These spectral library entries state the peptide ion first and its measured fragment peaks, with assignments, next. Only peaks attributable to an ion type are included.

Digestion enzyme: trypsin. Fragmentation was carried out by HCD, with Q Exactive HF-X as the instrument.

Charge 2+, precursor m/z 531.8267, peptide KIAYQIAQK
(129.104 100) = y1-H2O
(821.464 39) = y7
(147.115 27) = y1
(934.548 14) = y8
(346.213 10) = y3
(130.088 10) = y1-NH3
(750.426 8) = y6
(258.148 7) = y2-NH3
(101.109 6) = a1
(101.073 6) = imm. Q
(275.176 5) = y2
(459.300 5) = y4
(242.190 5) = b2
(587.359 4) = y5
(788.477 4) = b7
(136.077 4) = imm. Y
(257.164 3) = y2-H2O
(224.178 3) = b2-H2O
(717.436 3) = b6
(604.354 3) = b5
(225.163 3) = b2-NH3
(214.194 2) = a2
(313.229 2) = b3
(570.330 2) = y5-NH3
(916.542 2) = b8
Estimated confidence: 0.99

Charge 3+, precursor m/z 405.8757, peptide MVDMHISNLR
(489.284 100) = y4
(602.370 92) = y5
(104.055 90) = imm. M
(370.219 80) = y6^2
(203.124 67) = a2
(110.073 61) = imm. H
(493.255 37) = y8^2
(542.789 32) = y9^2
(739.430 32) = y6
(435.740 31) = y7^2
(384.139 28) = int DMH
(269.110 19) = int MH
(175.121 16) = y1
(483.207 12) = int VDMH
(223.158 11) = int HI-CO
(215.106 9) = int VD
(402.251 9) = y3
(251.153 8) = int HI
(870.472 7) = y7
(200.142 7) = int NL-CO
(231.119 7) = b2
(288.207 5) = y2
(241.115 5) = int MH-CO
(382.198 4) = int MHI
(271.180 4) = y2-NH3
(346.148 4) = b3
(985.494 3) = y8
(187.111 3) = int VD-CO
(497.220 3) = int DMHI
(472.259 3) = y4-NH3
(484.744 3) = y8-NH3^2
(533.786 3) = y9-H2O^2
(202.085 2) = int SN
(228.138 2) = int NL
(361.212 2) = y6-H2O^2
(385.225 2) = y3-NH3
(484.247 2) = y8-H2O^2
(315.172 2) = int ISN
Estimated confidence: 0.99

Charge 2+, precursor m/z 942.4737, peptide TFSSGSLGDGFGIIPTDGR
(545.274 100) = y5
(1204.611 27) = y12
(232.144 25) = y2
(658.361 24) = y6
(828.477 17) = y8
(1032.561 16) = y10
(221.131 16) = a2
(249.128 10) = b2
(1147.585 8) = y11
(1317.696 7) = y13
(120.082 6) = imm. F
(175.121 5) = y1
(975.540 5) = y9
(1404.729 5) = y14
(662.324 4) = b7-H2O
(1461.747 4) = y15
(336.159 3) = b3
(448.221 3) = y4
(1635.805 3) = y17
(549.233 3) = b6-H2O
(347.172 3) = y3
(771.451 3) = y7
(527.269 3) = y5-H2O
(528.252 3) = y5-NH3
(171.117 3) = int LG
(462.203 2) = b5-H2O
(1113.502 2) = b12
(680.336 2) = b7
(1208.560 2) = b13-H2O
(405.183 2) = b4-H2O
(852.378 2) = b9
Estimated confidence: 0.99

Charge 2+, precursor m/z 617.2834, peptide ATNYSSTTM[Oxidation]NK
(784.360 100) = y7
(697.325 43) = y6
(250.122 29) = int NY-CO
(287.138 28) = b3
(947.423 28) = y8
(145.099 26) = a2
(269.129 25) = b3-H2O
(173.094 25) = b2
(720.358 21) = y7-CH4SO
(408.197 18) = y3
(509.247 16) = y4
(1061.466 15) = y9
(155.084 15) = b2-H2O
(883.429 13) = y8-CH4SO
(278.117 12) = int NY
(216.102 11) = int TN
(261.160 11) = y2
Estimated confidence: 0.99

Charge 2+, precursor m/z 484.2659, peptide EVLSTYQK
(201.126 100) = a2
(626.322 93) = y5
(739.408 62) = y6
(539.289 33) = y4
(229.121 25) = b2
(129.104 24) = y1-H2O
(438.240 22) = y3
(136.077 19) = imm. Y
(275.175 19) = y2
(258.147 19) = y2-NH3
(147.115 19) = y1
(292.133 15) = int YQ
(211.110 14) = b2-H2O
(324.196 13) = b3-H2O
(257.164 12) = y2-H2O
(130.088 10) = y1-NH3
(609.298 7) = y5-NH3
(284.164 6) = int LST-H2O
(334.145 6) = int STY-H2O
(102.057 6) = a1
(101.073 6) = imm. Q
(265.122 5) = int TY
(721.400 5) = y6-H2O
(608.312 5) = y5-H2O
(480.218 5) = int STYQ
(411.228 4) = b4-H2O
(722.388 4) = y6-NH3
(370.209 3) = y6^2
(237.125 3) = int TY-CO
(189.089 3) = int ST
(171.079 3) = int ST-H2O
(522.264 3) = y4-NH3
(838.478 2) = y7
(361.200 2) = y6-H2O^2
(302.175 2) = int LST
(304.659 2) = y5-H2O^2
(352.153 2) = int STY
(421.213 1) = y3-NH3
Estimated confidence: 0.99

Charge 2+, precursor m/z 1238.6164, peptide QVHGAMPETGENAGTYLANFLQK
(1230.100 100) = precursor-NH3^2
(1229.603 47) = precursor-H2O^2
(624.300 45) = b6
(1125.053 30) = y21^2
(476.231 26) = b5-NH3
(1852.938 25) = y17
(493.258 24) = b5
(607.274 24) = b6-NH3
(365.197 22) = b3
(649.375 13) = y5
(720.413 13) = y6
(606.289 12) = b6-H2O
(388.260 12) = y3
(535.330 12) = y4
(275.175 11) = y2
(258.147 9) = y2-NH3
(397.170 9) = int HGAM
(1036.483 9) = b20-NH3^2
(110.073 8) = imm. H
(1154.640 7) = y10
(347.186 7) = b3-H2O
(475.247 7) = b5-H2O
(596.306 7) = a6
(257.164 6) = y2-H2O
(1339.719 6) = y12
(405.192 5) = b4-NH3
(348.169 5) = b3-NH3
(129.104 5) = y1-H2O
(266.128 5) = int HGA
(1525.785 5) = y14
(1225.672 4) = y11
(996.568 4) = y8
(422.219 4) = b4
(1044.987 4) = b20^2
(147.115 4) = y1
(850.400 4) = b8
(465.260 4) = a5
(1983.976 4) = y18
(1116.547 3) = y21-NH3^2
(1035.980 3) = b20-H2O^2
(926.973 3) = y17^2
(1137.512 3) = b11
(1322.609 3) = b13
(242.154 3) = int LQ
(1305.570 3) = b13-NH3
(962.458 3) = b19-H2O^2
(813.368 3) = b16-H2O^2
(136.077 3) = imm. Y
(878.912 3) = b17^2
(1756.824 3) = b17
(200.142 3) = a2
(951.452 2) = b9
(1234.531 2) = b12-NH3
(1835.913 2) = y17-NH3
(1174.593 2) = y22^2
(1097.611 2) = y9
(1739.783 2) = b17-NH3
(195.090 2) = int HG
(446.242 2) = int LANF
(833.368 2) = b8-NH3
(333.160 2) = int ANF
(2112.014 2) = y20
(1810.826 2) = b18-NH3
(375.207 2) = int NFL
(632.346 2) = y5-NH3
(914.432 2) = b18^2
(120.083 2) = imm. F
Estimated confidence: 0.99